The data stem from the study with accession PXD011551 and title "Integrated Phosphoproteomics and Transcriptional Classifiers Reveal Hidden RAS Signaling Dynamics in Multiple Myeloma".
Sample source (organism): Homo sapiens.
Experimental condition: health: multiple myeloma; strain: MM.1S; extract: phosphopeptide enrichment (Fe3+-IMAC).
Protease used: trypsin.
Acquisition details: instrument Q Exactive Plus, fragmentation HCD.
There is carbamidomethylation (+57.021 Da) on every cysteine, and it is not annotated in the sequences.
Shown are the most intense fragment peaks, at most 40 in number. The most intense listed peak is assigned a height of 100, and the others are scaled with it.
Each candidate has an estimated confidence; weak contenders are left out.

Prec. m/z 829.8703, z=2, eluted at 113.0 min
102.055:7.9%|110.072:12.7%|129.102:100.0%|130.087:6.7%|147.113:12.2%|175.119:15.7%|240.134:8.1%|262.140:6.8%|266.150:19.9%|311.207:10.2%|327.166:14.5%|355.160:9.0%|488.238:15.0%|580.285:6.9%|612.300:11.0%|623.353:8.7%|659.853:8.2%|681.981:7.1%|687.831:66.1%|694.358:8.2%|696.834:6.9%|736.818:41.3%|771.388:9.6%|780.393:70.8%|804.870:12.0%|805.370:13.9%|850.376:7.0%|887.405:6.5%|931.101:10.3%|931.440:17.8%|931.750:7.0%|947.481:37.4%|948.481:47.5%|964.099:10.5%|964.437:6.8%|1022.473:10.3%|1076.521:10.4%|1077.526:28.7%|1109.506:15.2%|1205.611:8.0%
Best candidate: VSPPAPGS(ph)APETPEDK
How sure: 0.50
Lower-ranked matches: VSPPAPGSAPET(ph)PEDK 0.40
Same sequence; the site is what is uncertain.
Annotated peaks (top candidate): 102.055 [immonium E] | 129.102 [y1-H2O] | 130.087 [y1-NH3] | 147.113 [y1] | 262.140 [y2] | 266.150 [b3-H2O] | 488.238 [y4] | 687.831 [y14-H3PO4 2+] | 736.818 [y14 2+] | 1109.506 [y11-H3PO4]